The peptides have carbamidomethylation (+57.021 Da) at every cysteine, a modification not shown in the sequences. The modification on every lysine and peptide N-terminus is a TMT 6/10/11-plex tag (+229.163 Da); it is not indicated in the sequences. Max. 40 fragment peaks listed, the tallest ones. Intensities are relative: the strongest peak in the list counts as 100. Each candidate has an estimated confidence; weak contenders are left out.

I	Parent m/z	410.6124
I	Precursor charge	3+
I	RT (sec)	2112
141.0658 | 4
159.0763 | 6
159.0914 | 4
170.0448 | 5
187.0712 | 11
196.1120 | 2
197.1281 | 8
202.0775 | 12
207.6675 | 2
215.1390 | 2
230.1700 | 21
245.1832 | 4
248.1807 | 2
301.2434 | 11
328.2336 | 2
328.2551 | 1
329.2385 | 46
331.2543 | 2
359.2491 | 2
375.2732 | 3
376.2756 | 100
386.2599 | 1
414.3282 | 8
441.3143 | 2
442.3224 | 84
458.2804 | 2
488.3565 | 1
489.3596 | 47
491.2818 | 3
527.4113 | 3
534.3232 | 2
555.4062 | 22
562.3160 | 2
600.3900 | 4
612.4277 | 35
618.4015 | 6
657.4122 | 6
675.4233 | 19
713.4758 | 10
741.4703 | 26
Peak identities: y1 +K (376.2756); y2 +L (489.3596); y2(2+) (245.1832); y3 +E (618.4015); y4 +G (675.4233); b1 +V (329.2385); b2 +I (442.3224); b3 +I (555.4062); b4 +G (612.4277); b5 +E (741.4703); y1-NH3 (359.2491); y3-H2O (600.3900); y4-H2O (657.4122); a1 (301.2434); a2 (414.3282); a3 (527.4113); a5 (713.4758); int GE-CO (159.0763); int GE (187.0712); cleaved tag (230.1700)
Possible identities:
  VIIGELK (0.98)
Mods: only the fixed ones
Molecular formula: C52[13C]8H106N10[15N]2O14
Cleavages seen: 6 of 6
Measured neutral mass: 1228.815 Da
Residues the ladder does not order: none

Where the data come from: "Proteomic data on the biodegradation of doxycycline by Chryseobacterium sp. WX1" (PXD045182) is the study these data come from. Derived from Chryseobacterium sp. P567. Protease: trypsin. Instrument and fragmentation method: Orbitrap Exploris 480, HCD.